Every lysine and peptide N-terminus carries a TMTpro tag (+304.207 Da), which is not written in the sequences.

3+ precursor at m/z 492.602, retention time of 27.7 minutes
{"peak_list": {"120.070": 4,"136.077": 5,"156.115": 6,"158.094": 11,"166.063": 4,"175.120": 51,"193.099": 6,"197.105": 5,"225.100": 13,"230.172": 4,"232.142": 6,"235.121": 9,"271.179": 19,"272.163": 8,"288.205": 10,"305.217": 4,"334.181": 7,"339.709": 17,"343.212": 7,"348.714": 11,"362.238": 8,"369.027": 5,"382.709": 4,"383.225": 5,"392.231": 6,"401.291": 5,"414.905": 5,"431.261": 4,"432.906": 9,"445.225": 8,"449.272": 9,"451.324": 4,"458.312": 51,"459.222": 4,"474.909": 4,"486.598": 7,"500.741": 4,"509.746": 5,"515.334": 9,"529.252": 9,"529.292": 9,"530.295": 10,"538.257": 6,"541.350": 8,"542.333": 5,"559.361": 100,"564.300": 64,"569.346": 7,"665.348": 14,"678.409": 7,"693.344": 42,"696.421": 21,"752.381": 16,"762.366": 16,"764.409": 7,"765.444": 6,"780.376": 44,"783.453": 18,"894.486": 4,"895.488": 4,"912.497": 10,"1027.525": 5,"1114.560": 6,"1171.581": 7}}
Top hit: GSDESHTGILR (very high)
Molecular formula: C55[13C]7H103N17[15N]2O22; Calculated mass: 1474.7701 Da; Backbone bonds with an ion: 10 of 10; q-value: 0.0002; Taxon: Mus musculus; Order not fixed by the main ion series: none
Peak annotations: 559.361: y5, 564.300: b3, 458.312: y4, 175.120: y1, 780.376: b5, 693.344: b4, 696.421: y6, 271.179: y2-NH3, 783.453: y7, 339.709: y6-H2O 2+, 762.366: b5-H2O, 752.381: a5, 665.348: a4, 225.100: SH internal, 158.094: y1-NH3, 348.714: y6 2+, 912.497: y8, 288.205: y2, 529.252: b8-H2O 2+, 449.272: b2, 272.163: TGI internal, 362.238: b1, 541.350: y5-H2O, 678.409: y6-H2O, 486.598: parent-H2O 3+, 765.444: y7-H2O, 538.257: b8 2+, 1114.560: y10, 392.231: y7 2+, 509.746: b7 2+, 383.225: y7-H2O 2+, 1027.525: y9, 197.105: SH-CO internal, 542.333: y5-NH3, 401.291: y3, 895.488: y8-H2O isotope, 894.486: y8-H2O, 500.741: b7-H2O 2+, 459.222: b6 2+, 305.217: tag ion, 431.261: b2-H2O

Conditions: organism=Mus musculus. Peptides were produced with trypsin as the protease. The mass spectrometer used was Orbitrap Exploris 480, with HCD as the fragmentation method.